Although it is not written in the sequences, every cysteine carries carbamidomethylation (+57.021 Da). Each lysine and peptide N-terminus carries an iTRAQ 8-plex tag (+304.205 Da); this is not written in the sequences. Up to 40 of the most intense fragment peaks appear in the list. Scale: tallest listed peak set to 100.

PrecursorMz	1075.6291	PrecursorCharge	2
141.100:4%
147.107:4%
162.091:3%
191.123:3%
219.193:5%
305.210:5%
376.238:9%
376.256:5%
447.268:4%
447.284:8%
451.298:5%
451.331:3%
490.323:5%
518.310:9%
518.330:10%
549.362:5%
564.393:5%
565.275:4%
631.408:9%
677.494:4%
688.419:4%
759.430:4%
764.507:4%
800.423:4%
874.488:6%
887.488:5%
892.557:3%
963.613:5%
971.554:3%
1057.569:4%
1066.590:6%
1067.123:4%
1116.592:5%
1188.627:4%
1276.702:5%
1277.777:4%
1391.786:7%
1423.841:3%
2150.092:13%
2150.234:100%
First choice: AAAIGAN(+0.98)NQAAQSILK (prob. 95%)
Formula: C79[13C]14H160N26[15N]2O29; Mass error: +5.6 ppm; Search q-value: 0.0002; Protein's organism: Arachis hypogaea; Neutral mass: 2149.244 Da; Residues whose order the peaks leave open: N8-Q9, A11-Q12, L15-K16
Fragment assignments:
141.100:4% "none"
147.107:4% "none"
162.091:3% "none"
191.123:3% "none"
219.193:5% "none"
305.210:5% "cleaved tag"
376.238:9% "none"
376.256:5% "b(1)"
447.268:4% "none"
447.284:8% "b(2)"
451.298:5% "none"
451.331:3% "none"
490.323:5% "a(3)"
518.310:9% "none"
518.330:10% "b(3)"
549.362:5% "none"
564.393:5% "y(2)"
565.275:4% "none"
631.408:9% "b(4)"
677.494:4% "y(3)"
688.419:4% "b(5)"
759.430:4% "none"
764.507:4% "y(4)"
800.423:4% "none"
874.488:6% "b(7)"
887.488:5% "none"
892.557:3% "none"
963.613:5% "y(6)"
971.554:3% "none"
1057.569:4% "none"
1066.590:6% "none"
1067.123:4% "precursor-NH3(2+)"
1116.592:5% "b(9)"
1188.627:4% "none"
1276.702:5% "none"
1277.777:4% "none"
1391.786:7% "y(10)"
1423.841:3% "none"
2150.092:13% "none"
2150.234:100% "precursor"

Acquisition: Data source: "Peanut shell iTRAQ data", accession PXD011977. Source species: Arachis hypogaea. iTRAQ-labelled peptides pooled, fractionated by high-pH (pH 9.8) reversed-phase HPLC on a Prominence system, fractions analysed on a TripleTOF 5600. Sample conditions: run type: fraction series; material: shell; extract: high-pH reversed-phase peptide fraction; itraq channels: mixed treatment conditions. The protease here was trypsin. Measurements were performed with TripleTOF 5600 as the instrument.